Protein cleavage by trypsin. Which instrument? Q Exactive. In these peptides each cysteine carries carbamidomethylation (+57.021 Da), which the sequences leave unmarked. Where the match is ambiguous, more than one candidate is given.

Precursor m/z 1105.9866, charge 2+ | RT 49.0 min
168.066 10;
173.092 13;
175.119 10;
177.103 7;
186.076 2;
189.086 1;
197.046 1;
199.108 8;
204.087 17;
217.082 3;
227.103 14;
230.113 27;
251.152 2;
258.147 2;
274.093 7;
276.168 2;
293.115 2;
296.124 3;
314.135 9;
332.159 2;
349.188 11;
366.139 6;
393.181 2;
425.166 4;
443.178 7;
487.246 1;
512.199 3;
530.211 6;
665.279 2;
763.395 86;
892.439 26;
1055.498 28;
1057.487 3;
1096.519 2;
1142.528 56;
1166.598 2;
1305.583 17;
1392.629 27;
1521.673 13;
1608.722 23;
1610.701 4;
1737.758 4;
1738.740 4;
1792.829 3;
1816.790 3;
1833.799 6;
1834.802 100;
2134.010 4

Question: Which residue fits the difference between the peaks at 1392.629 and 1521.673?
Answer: The gap is 129.044, which matches glutamate (E), residue mass 129.043.

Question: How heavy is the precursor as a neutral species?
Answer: In daltons, 2209.959, from (m/z − 1.00728) × 2.

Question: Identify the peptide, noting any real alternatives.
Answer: TAGFPESESYSYEPSTTTTR 0.99

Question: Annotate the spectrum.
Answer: 173.092 b2, 175.119 y1, 189.086 int ST, 199.108 int PE-CO, 217.082 int ES, 227.103 int PE, 230.113 b3, 276.168 y2, 293.115 int YE, 296.124 int PES-H2O, 314.135 int PES, 443.178 int PESE, 530.211 int PESES, 763.395 y7, 892.439 y8, 1055.498 y9, 1142.528 y10, 1305.583 y11, 1392.629 y12, 1521.673 y13, 1608.722 y14, 1737.758 y15, 1834.802 y16

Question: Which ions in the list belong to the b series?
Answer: b2 and b3.

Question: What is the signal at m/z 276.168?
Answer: m/z 276.168 is identified as y2, representing the last 2 residues (TR), charge 1+.

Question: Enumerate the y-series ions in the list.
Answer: y1, y2, y7, y8, y9, y10, y11, y12, y13, y14, y15 and y16.